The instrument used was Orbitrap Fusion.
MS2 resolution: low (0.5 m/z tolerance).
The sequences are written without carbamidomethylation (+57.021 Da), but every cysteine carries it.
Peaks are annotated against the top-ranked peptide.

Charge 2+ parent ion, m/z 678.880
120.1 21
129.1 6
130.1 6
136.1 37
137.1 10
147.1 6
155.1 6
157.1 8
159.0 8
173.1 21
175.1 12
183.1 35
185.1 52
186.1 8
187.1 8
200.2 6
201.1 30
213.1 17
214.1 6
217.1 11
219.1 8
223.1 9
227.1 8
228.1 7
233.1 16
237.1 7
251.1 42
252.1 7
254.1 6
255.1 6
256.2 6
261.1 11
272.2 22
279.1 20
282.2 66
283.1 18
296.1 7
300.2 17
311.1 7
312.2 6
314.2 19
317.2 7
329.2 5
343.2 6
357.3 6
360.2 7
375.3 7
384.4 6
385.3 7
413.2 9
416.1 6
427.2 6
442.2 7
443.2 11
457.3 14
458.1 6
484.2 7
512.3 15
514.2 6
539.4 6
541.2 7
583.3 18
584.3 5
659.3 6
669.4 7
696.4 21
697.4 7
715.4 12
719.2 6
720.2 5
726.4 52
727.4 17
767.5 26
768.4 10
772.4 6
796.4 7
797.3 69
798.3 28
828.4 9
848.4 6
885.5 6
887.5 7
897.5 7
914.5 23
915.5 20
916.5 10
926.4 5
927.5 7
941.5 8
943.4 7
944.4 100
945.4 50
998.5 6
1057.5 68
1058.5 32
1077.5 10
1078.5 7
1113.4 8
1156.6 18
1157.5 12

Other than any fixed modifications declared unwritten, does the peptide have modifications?
Yes, it bears a heavy SILAC label on R12.

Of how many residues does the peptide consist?
A total of 12 residues.

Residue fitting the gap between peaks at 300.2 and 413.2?
The observed gap, 113.0, agrees with the residue mass of leucine or isoleucine (L/I), 113.1.

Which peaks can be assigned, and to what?
185.1 → y1
314.2 → y2
427.2 → y3
541.2 → y4
669.4 → y5
726.4 → y6
797.3 → y7
944.4 → y8
1057.5 → y9
1156.6 → y10
201.1 → b2
300.2 → b3
413.2 → b4
296.1 → y2-H2O
926.4 → y8-H2O
927.5 → y8-NH3
183.1 → b2-H2O
282.2 → b3-H2O
173.1 → a2
272.2 → a3
385.3 → a4
120.1 → immonium F
727.4 → y6 isotope
798.3 → y7 isotope
945.4 → y8 isotope
1058.5 → y9 isotope
1157.5 → y10 isotope

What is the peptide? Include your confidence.
VTVLFAGQNIER[+10.0083]
Posterior probability: 99%

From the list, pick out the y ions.
y1, y2, y3, y4, y5, y6, y7, y8, y9 and y10.

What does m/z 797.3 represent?
The peak at m/z 797.3 comes from y7, that is, the last 7 residues (AGQNIER), charge 1+.